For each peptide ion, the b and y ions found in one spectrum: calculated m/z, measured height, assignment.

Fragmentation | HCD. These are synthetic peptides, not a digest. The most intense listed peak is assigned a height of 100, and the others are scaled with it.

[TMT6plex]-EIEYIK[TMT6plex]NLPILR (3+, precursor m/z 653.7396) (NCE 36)
- 1601.00 | 1 "y11+"
- 1487.91 | 3 "y10+"
- 1461.87 | 1 "b8+"
- 1358.87 | 3 "y9+"
- 1348.79 | 1 "b7+"
- 1195.81 | 3 "y8+"
- 1082.72 | 8 "y7+"
- 893.05 | 42 "b11++"
- 877.49 | 13 "b5+"
- 836.51 | 54 "b10++"
- 801.00 | 41 "y11++"
- 779.97 | 16 "b9++"
- 764.40 | 28 "b4+"
- 744.46 | 23 "y10++"
- 731.44 | 100 "b8++"
- 725.47 | 16 "y6+"
- 679.94 | 33 "y9++"
- 674.90 | 93 "b7++"
- 617.88 | 37 "b6++"
- 611.42 | 10 "y5+"
- 601.34 | 38 "b3+"
- 598.41 | 9 "y8++"
- 541.87 | 10 "y7++"
- 498.34 | 33 "y4+"
- 472.30 | 20 "b2+"
- 401.29 | 2 "y3+"
- 359.21 | 41 "b1+"
- 288.20 | 7 "y2+"
- 175.12 | 93 "y1+"

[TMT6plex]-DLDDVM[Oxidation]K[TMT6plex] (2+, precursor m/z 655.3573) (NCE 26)
- 965.52 | 21 "y6+"
- 934.44 | 12 "b6+"
- 852.43 | 15 "y5+"
- 787.40 | 18 "b5+"
- 737.41 | 54 "y4+"
- 688.34 | 100 "b4+"
- 622.38 | 74 "y3+"
- 573.31 | 80 "b3+"
- 523.31 | 11 "y2+"
- 458.28 | 17 "b2+"
- 376.28 | 15 "y1+"
- 345.20 | 31 "b1+"

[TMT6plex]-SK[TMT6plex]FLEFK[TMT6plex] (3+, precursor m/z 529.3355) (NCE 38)
- 1210.72 | 1 "b6+"
- 1063.66 | 8 "b5+"
- 934.61 | 5 "b4+"
- 912.54 | 16 "y5+"
- 821.53 | 6 "b3+"
- 765.47 | 24 "y4+"
- 674.46 | 4 "b2+"
- 652.39 | 53 "y3+"
- 635.40 | 23 "y6++"
- 605.87 | 18 "b6++"
- 532.33 | 99 "b5++"
- 523.34 | 100 "y2+"
- 467.81 | 52 "b4++"
- 411.27 | 58 "b3++"
- 376.28 | 40 "y1+"
- 337.73 | 35 "b2++"
- 317.20 | 17 "b1+"

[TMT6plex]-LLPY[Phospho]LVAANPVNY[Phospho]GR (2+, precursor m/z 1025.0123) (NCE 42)
- 1593.69 | 1 "y13+"
- 1253.60 | 2 "y11+"
- 1140.52 | 3 "y10+"
- 1079.61 | 1 "b7+"
- 1041.45 | 5 "y9+"
- 1008.57 | 3 "b6+"
- 970.41 | 5 "y8+"
- 909.50 | 4 "b5+"
- 899.38 | 4 "y7+"
- 796.42 | 5 "b4+"
- 785.33 | 17 "y6+"
- 589.21 | 6 "y4+"
- 475.17 | 5 "y3+"
- 456.34 | 46 "b2+"
- 343.25 | 100 "b1+"
- 232.14 | 4 "y2+"
- 175.12 | 12 "y1+"

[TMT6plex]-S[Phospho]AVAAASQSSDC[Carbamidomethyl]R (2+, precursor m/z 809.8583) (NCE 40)
- 1222.55 | 7 "y12+"
- 1151.51 | 4 "y11+"
- 1052.44 | 14 "y10+"
- 981.41 | 8 "y9+"
- 910.37 | 7 "y8+"
- 839.33 | 5 "y7+"
- 780.39 | 2 "b6+"
- 709.35 | 5 "b5+"
- 638.31 | 7 "b4+"
- 624.24 | 3 "y5+"
- 567.27 | 7 "b3+"
- 537.21 | 2 "y4+"
- 468.21 | 1 "b2+"
- 450.18 | 2 "y3+"
- 397.17 | 12 "b1+"
- 335.15 | 100 "y2+"
- 175.12 | 14 "y1+"

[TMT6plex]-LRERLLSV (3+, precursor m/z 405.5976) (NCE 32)
- 716.43 | 19 "y6+"
- 587.39 | 16 "y5+"
- 549.35 | 16 "b7++"
- 505.84 | 30 "b6++"
- 449.30 | 22 "b5++"
- 392.75 | 51 "b4++"
- 314.70 | 24 "b3++"
- 250.18 | 35 "b2++"
- 205.12 | 100 "y2+"
- 118.09 | 89 "y1+"

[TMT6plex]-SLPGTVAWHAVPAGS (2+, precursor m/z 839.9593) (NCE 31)
- 1348.76 | 3 "b11+"
- 1249.69 | 3 "b10+"
- 1178.65 | 3 "b9+"
- 1041.59 | 20 "b8+"
- 855.51 | 20 "b7+"
- 787.44 | 2 "b14++"
- 784.48 | 6 "b6+"
- 758.93 | 2 "b13++"
- 685.41 | 3 "b5+"
- 674.88 | 50 "b11++"
- 638.33 | 3 "y7+"
- 625.35 | 100 "b10++"
- 589.83 | 61 "b9++"
- 430.29 | 8 "b2+"
- 430.23 | 4 "y5+"
- 331.16 | 21 "y4+"
- 317.20 | 3 "b1+"

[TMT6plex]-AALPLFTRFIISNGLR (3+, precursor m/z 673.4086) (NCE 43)
- 922.55 | 3 "b15++"
- 919.54 | 6 "y8+"
- 866.01 | 5 "b14++"
- 842.53 | 9 "b6+"
- 837.50 | 4 "b13++"
- 780.48 | 9 "b12++"
- 772.47 | 5 "y7+"
- 767.45 | 3 "y13++"
- 736.96 | 5 "b11++"
- 695.47 | 35 "b5+"
- 680.42 | 11 "b10++"
- 659.38 | 7 "y6+"
- 623.88 | 9 "b9++"
- 582.38 | 7 "b4+"
- 550.34 | 14 "b8++"
- 546.30 | 3 "y5+"
- 485.33 | 88 "b3+"
- 372.24 | 47 "b2+"
- 345.22 | 100 "y3+"
- 301.21 | 21 "b1+"
- 288.20 | 3 "y2+"
- 175.12 | 51 "y1+"

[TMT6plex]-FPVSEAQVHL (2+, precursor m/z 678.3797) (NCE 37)
- 1087.60 | 27 "b8+"
- 988.53 | 67 "b7+"
- 979.52 | 6 "y9+"
- 860.47 | 36 "b6+"
- 789.43 | 41 "b5+"
- 783.40 | 2 "y7+"
- 660.39 | 14 "b4+"
- 612.83 | 4 "b9++"
- 573.36 | 23 "b3+"
- 567.32 | 4 "y5+"
- 496.29 | 2 "y4+"
- 474.29 | 4 "b2+"
- 377.24 | 42 "b1+"
- 368.23 | 10 "y3+"
- 284.17 | 2 "y5++"
- 269.16 | 100 "y2+"

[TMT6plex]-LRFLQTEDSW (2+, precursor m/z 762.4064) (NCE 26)
- 1319.72 | 6 "b9+"
- 1232.68 | 10 "b8+"
- 1181.56 | 2 "y9+"
- 1117.66 | 5 "b7+"
- 988.61 | 2 "b6+"
- 887.57 | 6 "b5+"
- 765.30 | 1 "y6+"
- 759.51 | 5 "b4+"
- 660.36 | 32 "b9++"
- 637.25 | 2 "y5+"
- 616.85 | 100 "b8++"
- 559.33 | 11 "b7++"
- 536.20 | 1 "y4+"
- 499.36 | 2 "b2+"
- 494.81 | 2 "b6++"
- 444.29 | 5 "b5++"
- 407.16 | 1 "y3+"
- 343.25 | 1 "b1+"
- 292.13 | 9 "y2+"
- 205.10 | 8 "y1+"